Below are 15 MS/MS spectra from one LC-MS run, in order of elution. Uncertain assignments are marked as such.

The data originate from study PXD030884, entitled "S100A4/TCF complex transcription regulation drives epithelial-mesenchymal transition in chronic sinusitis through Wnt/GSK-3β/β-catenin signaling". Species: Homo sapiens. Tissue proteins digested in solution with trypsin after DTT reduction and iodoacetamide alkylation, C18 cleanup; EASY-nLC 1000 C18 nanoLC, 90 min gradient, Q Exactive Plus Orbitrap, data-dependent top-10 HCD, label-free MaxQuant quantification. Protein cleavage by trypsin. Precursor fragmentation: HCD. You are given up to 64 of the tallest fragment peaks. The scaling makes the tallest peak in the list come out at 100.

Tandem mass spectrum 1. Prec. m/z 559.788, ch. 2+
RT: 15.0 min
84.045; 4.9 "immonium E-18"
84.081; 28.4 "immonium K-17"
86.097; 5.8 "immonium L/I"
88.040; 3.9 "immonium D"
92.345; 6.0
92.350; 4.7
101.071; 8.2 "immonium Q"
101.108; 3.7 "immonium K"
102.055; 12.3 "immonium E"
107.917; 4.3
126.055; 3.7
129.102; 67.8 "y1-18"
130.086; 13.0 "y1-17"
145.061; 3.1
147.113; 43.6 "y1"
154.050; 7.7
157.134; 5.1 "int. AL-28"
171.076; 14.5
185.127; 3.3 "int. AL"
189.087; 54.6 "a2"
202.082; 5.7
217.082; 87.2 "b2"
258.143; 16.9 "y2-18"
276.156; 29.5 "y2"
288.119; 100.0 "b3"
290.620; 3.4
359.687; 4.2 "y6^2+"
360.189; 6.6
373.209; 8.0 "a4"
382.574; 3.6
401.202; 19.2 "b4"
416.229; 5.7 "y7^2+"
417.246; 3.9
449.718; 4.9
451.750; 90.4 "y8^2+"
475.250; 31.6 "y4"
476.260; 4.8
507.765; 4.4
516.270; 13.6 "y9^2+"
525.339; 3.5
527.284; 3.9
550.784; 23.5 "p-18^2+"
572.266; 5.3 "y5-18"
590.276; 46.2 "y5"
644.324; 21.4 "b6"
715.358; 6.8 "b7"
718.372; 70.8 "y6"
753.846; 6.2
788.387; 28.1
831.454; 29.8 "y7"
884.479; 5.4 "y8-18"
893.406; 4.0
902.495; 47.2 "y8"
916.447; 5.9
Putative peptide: SEALKDAQEK
How sure: 0.99

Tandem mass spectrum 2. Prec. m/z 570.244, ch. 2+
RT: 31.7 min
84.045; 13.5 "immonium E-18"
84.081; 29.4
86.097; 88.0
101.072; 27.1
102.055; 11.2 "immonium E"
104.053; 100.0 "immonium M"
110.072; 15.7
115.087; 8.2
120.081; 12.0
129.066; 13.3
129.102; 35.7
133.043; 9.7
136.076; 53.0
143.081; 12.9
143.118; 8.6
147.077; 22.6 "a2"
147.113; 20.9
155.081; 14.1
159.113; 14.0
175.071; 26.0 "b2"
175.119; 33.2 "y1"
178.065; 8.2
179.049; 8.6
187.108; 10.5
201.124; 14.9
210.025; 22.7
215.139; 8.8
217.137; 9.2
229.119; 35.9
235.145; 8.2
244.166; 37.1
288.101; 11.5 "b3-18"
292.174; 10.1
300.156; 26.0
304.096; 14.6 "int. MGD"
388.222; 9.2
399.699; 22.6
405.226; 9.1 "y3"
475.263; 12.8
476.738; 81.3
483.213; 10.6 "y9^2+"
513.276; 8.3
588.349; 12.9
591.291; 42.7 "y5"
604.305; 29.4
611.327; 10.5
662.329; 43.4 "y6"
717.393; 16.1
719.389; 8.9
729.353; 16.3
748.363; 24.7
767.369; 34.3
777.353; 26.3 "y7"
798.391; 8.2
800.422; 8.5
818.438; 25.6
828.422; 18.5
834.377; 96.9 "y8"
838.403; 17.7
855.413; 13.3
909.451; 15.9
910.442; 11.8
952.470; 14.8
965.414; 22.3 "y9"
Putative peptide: SSMGDAGEMVR
How sure: 0.99

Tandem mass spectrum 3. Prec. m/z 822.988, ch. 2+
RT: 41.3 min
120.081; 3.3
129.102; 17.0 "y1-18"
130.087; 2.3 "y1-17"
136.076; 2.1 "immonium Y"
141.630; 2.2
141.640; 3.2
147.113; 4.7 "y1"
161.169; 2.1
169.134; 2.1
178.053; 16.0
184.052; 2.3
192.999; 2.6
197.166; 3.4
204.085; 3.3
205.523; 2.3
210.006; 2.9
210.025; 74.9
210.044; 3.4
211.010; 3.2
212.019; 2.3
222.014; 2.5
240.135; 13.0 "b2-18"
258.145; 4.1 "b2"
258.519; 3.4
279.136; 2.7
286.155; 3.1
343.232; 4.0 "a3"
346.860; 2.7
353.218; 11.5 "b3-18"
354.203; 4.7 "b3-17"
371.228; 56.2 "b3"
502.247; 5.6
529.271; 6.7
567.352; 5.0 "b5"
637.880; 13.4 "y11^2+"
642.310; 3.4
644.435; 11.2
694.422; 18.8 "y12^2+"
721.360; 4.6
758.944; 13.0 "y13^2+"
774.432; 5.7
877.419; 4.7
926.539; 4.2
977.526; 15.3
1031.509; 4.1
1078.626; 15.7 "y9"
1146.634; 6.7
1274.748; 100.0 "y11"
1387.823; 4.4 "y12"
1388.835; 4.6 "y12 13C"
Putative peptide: KEIPVTVYRPTLTK
How sure: 0.90

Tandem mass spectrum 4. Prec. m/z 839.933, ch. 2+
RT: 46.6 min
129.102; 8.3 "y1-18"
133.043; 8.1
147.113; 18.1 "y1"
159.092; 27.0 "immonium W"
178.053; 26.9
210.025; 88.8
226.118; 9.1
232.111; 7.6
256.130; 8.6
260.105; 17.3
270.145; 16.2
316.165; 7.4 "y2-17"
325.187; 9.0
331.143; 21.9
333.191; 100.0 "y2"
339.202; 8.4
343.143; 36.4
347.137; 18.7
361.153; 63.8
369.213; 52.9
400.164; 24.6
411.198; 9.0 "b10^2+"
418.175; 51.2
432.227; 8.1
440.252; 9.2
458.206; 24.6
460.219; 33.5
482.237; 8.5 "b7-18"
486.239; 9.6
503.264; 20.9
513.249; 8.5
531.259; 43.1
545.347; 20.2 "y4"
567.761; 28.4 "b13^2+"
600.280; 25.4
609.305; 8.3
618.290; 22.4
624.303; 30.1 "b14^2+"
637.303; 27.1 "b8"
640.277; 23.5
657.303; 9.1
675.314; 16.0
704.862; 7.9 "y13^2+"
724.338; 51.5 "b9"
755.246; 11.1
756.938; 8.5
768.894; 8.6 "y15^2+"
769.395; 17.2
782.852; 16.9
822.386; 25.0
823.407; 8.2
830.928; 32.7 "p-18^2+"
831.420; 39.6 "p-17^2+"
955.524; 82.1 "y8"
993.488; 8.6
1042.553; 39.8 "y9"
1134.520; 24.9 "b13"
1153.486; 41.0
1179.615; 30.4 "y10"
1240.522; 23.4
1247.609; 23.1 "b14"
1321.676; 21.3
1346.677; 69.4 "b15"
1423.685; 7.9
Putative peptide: AAGAGATHSPPTDLVWK
How sure: 0.99

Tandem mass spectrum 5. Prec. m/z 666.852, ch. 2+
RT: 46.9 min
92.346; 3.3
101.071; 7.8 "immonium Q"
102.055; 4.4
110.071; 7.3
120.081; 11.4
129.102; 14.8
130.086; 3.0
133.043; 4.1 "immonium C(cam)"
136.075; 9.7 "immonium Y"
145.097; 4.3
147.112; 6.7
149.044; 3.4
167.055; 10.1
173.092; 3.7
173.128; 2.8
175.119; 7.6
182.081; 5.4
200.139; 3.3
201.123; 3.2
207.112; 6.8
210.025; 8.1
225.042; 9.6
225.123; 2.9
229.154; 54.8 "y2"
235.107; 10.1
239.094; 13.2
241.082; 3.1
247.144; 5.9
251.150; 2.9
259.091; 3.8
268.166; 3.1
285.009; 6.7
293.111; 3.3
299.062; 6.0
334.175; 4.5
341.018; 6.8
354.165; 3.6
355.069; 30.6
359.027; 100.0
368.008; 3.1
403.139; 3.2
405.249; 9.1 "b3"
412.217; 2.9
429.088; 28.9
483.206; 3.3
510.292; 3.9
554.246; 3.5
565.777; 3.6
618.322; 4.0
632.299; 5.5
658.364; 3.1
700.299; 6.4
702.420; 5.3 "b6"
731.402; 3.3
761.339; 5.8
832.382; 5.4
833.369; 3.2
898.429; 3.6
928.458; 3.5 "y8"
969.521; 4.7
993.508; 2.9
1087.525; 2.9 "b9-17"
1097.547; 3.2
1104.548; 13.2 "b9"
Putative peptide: KIYPTVNC(+57.02)QPL
How sure: 0.40
Not ruled out: other (0.60)

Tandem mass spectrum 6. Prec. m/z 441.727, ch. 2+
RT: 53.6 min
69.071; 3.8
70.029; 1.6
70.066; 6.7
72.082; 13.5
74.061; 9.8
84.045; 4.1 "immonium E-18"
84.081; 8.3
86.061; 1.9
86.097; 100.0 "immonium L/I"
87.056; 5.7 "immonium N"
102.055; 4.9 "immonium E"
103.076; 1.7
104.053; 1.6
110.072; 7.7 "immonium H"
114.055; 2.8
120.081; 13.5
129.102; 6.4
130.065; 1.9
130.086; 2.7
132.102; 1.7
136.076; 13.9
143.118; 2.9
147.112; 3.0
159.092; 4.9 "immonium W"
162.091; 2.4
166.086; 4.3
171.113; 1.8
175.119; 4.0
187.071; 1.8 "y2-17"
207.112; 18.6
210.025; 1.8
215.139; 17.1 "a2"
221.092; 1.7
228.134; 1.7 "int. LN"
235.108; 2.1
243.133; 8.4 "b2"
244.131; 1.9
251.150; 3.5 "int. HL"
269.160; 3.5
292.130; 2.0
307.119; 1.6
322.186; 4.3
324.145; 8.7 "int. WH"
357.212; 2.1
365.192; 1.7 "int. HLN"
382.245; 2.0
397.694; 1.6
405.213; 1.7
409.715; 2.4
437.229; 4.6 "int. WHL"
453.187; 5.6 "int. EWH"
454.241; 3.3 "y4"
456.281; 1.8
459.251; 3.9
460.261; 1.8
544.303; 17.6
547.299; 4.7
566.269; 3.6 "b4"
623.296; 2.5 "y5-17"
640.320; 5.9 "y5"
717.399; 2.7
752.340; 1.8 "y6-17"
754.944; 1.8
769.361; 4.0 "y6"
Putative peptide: IEWHLNA
How sure: 0.65
Not ruled out: other (0.35)

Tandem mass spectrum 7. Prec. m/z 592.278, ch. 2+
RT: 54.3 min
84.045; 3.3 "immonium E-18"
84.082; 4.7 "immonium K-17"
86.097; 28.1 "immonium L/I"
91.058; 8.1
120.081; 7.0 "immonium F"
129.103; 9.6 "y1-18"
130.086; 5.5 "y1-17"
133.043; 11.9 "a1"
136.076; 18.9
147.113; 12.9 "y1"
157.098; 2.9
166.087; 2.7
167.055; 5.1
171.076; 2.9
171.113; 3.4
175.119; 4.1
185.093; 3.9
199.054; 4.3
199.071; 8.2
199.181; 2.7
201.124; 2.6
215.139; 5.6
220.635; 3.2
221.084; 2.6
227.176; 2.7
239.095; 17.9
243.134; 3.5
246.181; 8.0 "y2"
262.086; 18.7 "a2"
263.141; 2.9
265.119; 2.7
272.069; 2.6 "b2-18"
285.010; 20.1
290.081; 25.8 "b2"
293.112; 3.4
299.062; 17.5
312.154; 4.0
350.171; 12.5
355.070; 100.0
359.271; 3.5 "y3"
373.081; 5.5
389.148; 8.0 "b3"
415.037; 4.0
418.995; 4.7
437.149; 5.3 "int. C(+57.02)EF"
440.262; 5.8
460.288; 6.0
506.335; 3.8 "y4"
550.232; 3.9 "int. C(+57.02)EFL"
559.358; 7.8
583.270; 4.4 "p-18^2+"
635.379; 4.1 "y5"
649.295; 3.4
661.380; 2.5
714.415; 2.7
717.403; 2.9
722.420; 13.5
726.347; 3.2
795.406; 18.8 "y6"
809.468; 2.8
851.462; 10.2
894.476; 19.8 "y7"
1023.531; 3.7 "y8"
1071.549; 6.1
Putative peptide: C(+57.02)EVC(+57.02)EFLVK
How sure: 0.99

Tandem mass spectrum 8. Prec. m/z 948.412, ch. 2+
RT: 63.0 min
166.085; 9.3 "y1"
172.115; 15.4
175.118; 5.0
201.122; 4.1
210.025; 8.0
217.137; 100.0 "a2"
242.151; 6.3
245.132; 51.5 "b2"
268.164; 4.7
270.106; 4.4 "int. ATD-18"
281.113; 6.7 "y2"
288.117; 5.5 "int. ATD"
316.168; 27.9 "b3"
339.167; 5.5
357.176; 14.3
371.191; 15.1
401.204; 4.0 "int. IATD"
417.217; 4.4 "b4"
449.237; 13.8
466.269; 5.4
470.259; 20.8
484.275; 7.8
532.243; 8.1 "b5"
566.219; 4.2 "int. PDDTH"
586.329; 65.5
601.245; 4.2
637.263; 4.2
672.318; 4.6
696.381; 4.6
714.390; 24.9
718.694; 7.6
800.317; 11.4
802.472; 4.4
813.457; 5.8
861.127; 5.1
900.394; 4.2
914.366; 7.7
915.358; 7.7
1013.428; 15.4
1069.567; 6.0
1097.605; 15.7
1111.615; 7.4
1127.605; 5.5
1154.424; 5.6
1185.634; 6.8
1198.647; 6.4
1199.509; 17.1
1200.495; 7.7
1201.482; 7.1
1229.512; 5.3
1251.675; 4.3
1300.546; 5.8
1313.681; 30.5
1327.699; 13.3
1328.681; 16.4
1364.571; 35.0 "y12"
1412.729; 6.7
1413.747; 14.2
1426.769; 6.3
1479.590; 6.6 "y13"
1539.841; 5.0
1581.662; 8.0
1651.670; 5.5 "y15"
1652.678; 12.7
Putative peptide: MIATDPDDTHAYNVADF
How sure: 0.70
Not ruled out: other (0.30)

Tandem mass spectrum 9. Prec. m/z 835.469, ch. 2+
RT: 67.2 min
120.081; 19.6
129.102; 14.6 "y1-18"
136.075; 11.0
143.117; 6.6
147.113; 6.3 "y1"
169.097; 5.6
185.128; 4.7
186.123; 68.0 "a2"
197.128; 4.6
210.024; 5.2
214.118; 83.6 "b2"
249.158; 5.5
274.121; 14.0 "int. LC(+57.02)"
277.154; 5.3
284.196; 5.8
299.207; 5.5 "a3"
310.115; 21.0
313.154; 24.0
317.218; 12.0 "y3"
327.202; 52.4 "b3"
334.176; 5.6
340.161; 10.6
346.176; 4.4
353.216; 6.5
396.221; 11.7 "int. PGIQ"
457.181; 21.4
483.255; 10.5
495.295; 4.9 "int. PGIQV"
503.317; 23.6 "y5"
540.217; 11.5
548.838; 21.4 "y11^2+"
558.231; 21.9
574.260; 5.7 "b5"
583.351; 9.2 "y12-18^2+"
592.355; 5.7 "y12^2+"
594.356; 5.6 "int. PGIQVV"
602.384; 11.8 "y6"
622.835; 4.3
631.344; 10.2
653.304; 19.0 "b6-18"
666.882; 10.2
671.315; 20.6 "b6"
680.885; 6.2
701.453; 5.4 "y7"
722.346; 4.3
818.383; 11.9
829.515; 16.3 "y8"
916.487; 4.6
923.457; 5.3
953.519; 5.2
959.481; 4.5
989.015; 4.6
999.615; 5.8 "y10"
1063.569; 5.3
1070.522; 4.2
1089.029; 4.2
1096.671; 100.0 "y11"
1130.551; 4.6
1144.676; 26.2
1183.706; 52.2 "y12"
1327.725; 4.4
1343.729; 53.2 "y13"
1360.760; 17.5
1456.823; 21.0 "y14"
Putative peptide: NVLC(+57.02)SPGIQVVSVGIK
How sure: 0.99

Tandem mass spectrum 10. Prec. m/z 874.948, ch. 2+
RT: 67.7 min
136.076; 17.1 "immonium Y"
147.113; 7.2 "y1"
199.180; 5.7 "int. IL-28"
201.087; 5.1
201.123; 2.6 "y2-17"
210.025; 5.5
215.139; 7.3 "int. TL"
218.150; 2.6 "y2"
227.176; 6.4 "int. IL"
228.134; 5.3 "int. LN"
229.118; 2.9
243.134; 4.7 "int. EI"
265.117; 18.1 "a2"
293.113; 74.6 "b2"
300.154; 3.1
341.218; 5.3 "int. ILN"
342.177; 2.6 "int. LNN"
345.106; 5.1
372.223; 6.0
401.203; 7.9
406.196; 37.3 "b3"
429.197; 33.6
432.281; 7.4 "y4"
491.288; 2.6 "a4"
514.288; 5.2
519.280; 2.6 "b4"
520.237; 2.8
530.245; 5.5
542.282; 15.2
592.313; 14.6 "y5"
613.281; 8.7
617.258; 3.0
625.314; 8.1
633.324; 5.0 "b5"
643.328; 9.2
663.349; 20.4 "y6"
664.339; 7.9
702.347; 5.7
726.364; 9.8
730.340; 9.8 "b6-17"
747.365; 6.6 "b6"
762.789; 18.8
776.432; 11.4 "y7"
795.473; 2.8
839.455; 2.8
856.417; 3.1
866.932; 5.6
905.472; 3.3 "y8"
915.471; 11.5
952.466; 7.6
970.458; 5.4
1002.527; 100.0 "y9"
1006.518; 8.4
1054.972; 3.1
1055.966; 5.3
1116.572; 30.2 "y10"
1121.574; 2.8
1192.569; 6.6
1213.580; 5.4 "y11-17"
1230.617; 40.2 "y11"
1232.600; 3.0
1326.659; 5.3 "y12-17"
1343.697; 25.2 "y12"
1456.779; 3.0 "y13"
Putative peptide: YEILNNPELAC(+57.02)TLAK
How sure: 0.99

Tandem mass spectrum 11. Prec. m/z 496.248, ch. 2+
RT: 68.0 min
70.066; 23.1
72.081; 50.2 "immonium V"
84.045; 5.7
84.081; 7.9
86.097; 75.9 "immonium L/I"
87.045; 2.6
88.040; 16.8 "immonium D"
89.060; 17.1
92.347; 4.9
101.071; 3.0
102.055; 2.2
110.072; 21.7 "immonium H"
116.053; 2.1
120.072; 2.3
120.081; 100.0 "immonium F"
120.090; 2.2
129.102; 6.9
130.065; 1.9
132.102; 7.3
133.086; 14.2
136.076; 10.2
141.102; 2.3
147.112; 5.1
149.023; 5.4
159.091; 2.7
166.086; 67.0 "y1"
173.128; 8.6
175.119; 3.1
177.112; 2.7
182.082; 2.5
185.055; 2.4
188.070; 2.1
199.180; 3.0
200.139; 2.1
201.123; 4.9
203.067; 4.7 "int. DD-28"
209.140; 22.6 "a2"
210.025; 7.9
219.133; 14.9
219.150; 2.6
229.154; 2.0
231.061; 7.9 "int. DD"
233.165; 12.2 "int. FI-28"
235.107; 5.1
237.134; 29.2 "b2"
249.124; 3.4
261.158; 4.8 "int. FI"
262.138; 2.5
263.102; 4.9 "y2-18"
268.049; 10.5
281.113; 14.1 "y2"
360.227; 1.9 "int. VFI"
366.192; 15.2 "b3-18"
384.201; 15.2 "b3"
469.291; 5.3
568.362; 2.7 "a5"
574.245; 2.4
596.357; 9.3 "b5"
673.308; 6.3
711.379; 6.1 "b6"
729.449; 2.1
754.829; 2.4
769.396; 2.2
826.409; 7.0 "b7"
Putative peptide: HVFIVDDF
How sure: 0.95

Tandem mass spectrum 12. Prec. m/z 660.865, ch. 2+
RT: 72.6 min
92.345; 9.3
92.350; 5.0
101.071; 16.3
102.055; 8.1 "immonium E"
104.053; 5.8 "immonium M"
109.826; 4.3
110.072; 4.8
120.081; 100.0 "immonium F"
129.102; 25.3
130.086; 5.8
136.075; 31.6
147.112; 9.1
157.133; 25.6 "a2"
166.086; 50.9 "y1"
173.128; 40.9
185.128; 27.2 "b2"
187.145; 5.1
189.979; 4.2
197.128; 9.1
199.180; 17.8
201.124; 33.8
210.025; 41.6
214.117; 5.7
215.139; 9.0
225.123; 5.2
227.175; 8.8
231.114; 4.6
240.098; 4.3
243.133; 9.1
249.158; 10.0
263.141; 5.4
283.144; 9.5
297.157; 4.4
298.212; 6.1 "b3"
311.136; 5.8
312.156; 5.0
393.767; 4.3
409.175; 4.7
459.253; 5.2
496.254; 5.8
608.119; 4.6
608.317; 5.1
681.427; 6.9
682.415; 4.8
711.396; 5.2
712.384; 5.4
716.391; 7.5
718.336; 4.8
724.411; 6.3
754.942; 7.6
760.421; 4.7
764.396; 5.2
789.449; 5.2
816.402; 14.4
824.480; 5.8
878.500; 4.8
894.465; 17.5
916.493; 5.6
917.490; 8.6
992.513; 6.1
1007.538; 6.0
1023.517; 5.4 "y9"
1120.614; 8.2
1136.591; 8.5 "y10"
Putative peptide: AILEGTKPMTLF
How sure: 0.75
Not ruled out: other (0.25)

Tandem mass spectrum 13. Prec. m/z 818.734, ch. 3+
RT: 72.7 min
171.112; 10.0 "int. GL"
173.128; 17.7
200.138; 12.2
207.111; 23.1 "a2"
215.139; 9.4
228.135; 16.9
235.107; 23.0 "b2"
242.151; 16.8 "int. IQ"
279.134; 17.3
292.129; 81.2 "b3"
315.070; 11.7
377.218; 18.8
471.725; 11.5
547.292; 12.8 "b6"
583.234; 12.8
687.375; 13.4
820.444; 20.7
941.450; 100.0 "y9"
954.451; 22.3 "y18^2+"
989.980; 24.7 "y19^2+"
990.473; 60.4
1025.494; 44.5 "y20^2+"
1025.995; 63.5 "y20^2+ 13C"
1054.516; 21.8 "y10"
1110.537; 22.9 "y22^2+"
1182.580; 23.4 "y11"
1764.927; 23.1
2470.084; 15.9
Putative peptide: YAGLAASMAGEHIQLPGGSFGYTR
How sure: 0.90

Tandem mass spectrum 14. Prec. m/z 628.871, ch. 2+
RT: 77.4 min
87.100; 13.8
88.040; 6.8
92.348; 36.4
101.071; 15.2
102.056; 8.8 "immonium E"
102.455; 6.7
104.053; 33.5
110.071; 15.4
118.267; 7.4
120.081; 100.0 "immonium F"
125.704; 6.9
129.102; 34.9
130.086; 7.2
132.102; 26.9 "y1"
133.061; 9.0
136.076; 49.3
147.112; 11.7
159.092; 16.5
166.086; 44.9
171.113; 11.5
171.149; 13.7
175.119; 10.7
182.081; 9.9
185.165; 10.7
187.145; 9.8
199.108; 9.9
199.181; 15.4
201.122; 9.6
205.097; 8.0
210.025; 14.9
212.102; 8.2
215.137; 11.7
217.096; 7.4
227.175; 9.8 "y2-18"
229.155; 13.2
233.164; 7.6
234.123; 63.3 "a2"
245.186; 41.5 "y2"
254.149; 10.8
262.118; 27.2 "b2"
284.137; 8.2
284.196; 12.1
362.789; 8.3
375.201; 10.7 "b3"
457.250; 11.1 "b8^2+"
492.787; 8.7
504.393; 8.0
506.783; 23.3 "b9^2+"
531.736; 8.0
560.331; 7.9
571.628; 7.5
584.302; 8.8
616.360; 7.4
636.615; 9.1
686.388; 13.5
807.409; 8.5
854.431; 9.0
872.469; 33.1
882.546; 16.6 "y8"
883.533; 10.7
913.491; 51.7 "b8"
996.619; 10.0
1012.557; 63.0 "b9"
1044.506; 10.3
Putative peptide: NFLGRPVEVLL
How sure: 0.95

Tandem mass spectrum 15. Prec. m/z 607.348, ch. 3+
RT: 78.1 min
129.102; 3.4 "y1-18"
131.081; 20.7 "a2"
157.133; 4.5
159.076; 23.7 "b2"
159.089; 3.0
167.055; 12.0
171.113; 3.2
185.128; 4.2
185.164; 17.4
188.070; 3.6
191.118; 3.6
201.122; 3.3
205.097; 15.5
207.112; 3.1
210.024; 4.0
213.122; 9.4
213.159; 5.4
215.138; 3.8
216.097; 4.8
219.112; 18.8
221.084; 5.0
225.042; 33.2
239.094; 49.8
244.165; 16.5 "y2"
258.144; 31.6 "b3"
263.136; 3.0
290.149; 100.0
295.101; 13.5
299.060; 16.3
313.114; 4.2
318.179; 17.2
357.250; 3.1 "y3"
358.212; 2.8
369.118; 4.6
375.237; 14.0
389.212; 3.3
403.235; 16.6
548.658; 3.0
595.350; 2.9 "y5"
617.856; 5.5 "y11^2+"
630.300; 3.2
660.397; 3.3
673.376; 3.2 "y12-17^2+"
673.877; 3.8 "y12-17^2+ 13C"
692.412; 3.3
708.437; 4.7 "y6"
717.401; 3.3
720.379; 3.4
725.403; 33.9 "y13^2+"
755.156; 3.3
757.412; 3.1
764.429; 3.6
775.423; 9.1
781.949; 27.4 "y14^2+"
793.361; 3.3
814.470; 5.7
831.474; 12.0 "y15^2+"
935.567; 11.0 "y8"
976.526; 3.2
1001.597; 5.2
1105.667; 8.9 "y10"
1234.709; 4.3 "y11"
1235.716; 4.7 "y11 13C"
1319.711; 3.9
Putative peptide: SAVLSQEGINILTHLPK
How sure: 0.99